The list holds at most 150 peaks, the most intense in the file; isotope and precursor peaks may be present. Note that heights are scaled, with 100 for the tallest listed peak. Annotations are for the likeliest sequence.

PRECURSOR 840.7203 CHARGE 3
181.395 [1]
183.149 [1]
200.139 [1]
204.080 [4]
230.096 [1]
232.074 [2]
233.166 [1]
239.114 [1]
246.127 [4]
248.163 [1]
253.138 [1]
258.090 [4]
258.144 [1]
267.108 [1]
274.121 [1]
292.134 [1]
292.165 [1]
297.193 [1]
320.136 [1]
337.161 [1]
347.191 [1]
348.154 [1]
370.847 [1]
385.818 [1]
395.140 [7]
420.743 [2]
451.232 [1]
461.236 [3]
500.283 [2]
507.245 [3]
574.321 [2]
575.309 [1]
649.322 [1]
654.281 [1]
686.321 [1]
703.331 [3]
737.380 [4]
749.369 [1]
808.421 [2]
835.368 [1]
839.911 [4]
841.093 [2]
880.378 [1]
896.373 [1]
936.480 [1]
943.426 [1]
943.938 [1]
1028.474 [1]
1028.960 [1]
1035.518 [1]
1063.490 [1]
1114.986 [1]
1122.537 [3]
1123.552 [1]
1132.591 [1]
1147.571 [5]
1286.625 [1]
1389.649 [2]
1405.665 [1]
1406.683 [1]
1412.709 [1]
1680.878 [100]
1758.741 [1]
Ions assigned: 347.191 = y3 +AEK; 461.236 = y4 +N; 574.321 = y5 +L; 737.380 = y6 +Y; 808.421 = y7 +A; 936.480 = y8 +Q; 1122.537 = y10 +GE; 943.426 = y16²⁺; 292.165 = b2 +YK; 258.144 = y2-H2O
Match: YKDDINNKDEYGEQAYLNAEK
Match confidence: 90%
Modified residues: none; Calculated monoisotopic mass: 2519.1452 Da; Explained intensity: 9%; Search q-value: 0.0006; Source protein: NACHT domain-containing protein (NEMVEDRAFT_v1g217272, A7STJ6); Position in protein: 239-259; Organism: Nematostella vectensis; Neutral mass: 2519.139 Da; Residues the ladder does not order: Y1-K2, D3-I5, N6-Y11, G12-E13, A19-K21

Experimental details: Sample origin: Nematostella vectensis. Enzyme: trypsin. Data were collected on Q Exactive. Multiply charged fragments may be listed at their singly charged m/z, since the data were charge-deconvoluted.